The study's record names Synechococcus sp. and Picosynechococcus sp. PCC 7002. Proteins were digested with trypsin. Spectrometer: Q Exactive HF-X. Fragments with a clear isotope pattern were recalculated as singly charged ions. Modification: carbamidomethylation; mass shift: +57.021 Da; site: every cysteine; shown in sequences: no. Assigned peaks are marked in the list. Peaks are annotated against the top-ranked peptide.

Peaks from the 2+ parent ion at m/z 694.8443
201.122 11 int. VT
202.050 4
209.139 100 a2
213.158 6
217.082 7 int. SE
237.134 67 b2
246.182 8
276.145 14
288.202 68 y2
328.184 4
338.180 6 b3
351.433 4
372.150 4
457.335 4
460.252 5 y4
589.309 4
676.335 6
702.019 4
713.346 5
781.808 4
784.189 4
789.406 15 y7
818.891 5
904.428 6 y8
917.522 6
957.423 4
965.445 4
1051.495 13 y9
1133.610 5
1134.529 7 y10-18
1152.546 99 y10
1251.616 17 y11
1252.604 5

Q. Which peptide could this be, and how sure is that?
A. HVTFDISEGDLR (confidence 99%)

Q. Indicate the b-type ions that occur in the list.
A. b2 and b3.

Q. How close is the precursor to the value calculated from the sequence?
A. With a calculated m/z of 694.8439, the error comes to +0.6 ppm.